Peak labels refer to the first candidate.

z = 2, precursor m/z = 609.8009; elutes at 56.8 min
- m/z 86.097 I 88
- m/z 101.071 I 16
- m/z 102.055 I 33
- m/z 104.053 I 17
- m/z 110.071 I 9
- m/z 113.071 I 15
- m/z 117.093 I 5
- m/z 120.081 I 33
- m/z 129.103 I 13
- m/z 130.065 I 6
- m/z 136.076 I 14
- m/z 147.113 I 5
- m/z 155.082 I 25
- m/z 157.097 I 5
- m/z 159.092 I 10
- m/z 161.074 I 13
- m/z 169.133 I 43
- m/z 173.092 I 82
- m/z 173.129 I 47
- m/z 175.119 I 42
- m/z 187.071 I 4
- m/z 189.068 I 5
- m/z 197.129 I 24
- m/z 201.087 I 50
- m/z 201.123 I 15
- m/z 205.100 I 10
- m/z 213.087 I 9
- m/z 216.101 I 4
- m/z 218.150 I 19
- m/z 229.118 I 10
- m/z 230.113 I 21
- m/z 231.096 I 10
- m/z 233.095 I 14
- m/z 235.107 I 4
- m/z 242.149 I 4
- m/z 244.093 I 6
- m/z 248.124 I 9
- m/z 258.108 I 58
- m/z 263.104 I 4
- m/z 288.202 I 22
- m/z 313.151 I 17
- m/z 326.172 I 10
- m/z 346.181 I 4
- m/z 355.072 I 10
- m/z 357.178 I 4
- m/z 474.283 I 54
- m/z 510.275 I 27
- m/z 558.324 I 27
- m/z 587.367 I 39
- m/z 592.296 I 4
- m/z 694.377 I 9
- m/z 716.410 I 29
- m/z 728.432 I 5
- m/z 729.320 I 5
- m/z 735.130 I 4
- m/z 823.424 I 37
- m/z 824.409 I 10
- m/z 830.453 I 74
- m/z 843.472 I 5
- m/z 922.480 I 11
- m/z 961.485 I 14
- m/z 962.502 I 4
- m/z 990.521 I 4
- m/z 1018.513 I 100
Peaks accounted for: 86.097 [Imm-L/I], 102.055 [Imm-E], 104.053 [Imm-M], 159.092 [Imm-W], 161.074 [internal GM-CO], 173.092 [a2+], 175.119 [y1+], 187.071 [internal EG], 189.068 [internal GM], 201.087 [b2+], 230.113 [a3+], 244.093 [internal NE], 258.108 [b3+], 288.202 [y2+], 357.178 [internal NEI], 474.283 [y3+], 587.367 [y4+], 716.410 [y5+], 830.453 [y6+], 961.485 [y7+], 1018.513 [y8+]
Assignment: AEGMNEIWLR 99%
Formula: C53H83N15O16S; Calculated monoisotopic mass: 1217.5863 Da; Error: +0.8 ppm; Protein match: Fermitin family homolog 2 (FERMT2, Q96AC1); Location: 448-457; Taxon: Homo sapiens; Observed mass: 1217.587 Da

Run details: Sample species: Homo sapiens. Experimental condition: run type: fraction series; material: primary fibroblasts, quiescent; genotype: mixed 1:1: Atg5 knockout and wild type with vector; method: SILAC 13C6 Arg/Lys heavy (wild type) vs light (Atg5-/-), high-pH fractionation, Q Exactive; silac mix: heavy wild type plus vector, light Atg5-/-; fraction: fraction 4. Method used for fragmentation: HCD.